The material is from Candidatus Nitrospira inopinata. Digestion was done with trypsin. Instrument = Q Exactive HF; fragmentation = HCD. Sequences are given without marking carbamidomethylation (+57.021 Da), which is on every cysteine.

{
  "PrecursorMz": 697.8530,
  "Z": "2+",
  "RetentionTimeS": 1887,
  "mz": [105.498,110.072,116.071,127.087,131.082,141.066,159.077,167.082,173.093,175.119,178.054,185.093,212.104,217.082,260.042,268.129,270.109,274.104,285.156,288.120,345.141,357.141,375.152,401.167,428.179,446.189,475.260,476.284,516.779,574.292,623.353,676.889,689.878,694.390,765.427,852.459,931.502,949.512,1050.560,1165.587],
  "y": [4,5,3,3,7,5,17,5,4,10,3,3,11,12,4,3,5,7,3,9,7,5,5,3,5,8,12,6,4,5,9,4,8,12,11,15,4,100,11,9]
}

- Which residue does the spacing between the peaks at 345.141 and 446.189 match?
  The two peaks differ by 101.048; this matches threonine (T), residue mass 101.048.

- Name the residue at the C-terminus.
  Arginine (R).

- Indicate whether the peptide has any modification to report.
  No modification to report.

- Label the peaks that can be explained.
  131.08: a2 | 141.07: b2-H2O | 159.08: b2 | 167.08: internal PS-H2O | 175.12: y1 | 185.09: internal PS | 212.10: b3-H2O | 217.08: internal DT | 270.11: internal ADT-H2O | 274.10: internal SAD | 288.12: internal ADT | 345.14: b4 | 375.15: internal SADT | 401.17: internal DTPS | 428.18: b5-H2O | 446.19: b5 | 475.26: y9^2 | 476.28: y4 | 516.78: y10-H2O^2 | 574.29: y11-H2O^2 | 623.35: y5 | 694.39: y6 | 765.43: y7 | 852.46: y8 | 931.50: y9-H2O | 949.51: y9 | 1050.56: y10 | 1165.59: y11

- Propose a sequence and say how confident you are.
  ASADTPSAAFSTLR
Est. probability: 99%
Runners-up: none

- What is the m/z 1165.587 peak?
  The m/z 1165.587 peak is y11, meaning the last 11 residues (DTPSAAFSTLR), charge 1+.

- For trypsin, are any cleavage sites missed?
  Count: 0.

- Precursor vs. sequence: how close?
  Error +5.5 ppm vs. calculated m/z 697.8492.

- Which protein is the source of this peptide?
  Uncharacterized protein (NITINOP_2019, A0A0S4KT89), residues 71 to 84.